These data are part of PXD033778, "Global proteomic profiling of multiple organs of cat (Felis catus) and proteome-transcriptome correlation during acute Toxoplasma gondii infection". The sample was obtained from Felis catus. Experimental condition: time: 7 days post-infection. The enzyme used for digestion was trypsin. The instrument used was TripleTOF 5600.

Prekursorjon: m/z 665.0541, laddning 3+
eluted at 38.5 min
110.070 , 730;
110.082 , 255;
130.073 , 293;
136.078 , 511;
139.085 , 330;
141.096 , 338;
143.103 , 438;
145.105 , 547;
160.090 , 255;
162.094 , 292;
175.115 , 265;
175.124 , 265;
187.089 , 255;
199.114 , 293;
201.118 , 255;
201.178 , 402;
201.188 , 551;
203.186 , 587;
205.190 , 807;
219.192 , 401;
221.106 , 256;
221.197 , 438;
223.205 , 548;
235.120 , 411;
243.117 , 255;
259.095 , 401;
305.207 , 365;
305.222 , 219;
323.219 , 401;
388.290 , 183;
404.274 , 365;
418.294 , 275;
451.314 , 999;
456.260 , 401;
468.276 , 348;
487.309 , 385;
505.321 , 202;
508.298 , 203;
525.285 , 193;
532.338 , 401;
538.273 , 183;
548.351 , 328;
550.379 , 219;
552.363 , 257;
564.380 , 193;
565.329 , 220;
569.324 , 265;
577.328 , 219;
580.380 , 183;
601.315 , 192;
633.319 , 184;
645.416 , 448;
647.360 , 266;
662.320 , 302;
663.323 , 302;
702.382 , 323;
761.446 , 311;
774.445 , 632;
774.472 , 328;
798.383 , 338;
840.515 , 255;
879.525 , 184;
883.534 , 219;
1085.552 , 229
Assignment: [+304.2054]-VQLEHLEFLEK[+304.2054] (0.98)
Theoretical neutral mass: 1992.1505 Da; Mass error: -5.0 ppm; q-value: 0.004; Source protein: 1-phosphatidylinositol 4,5-bisphosphate phosphodiesterase (PLCB4, A0ABI7X625); Residues: 1179-1189; Protein's organism: Felis catus; Measured neutral mass: 1992.140 Da; Order not fixed by the main ion series: L6-E7, F8-E10
Peak annotations:
imm(H)	110.070
b1	404.274
y1	451.314
b5(2+)	456.260
b2	532.338
b7(2+)	577.328
b3	645.416
b4	774.472
y4	840.515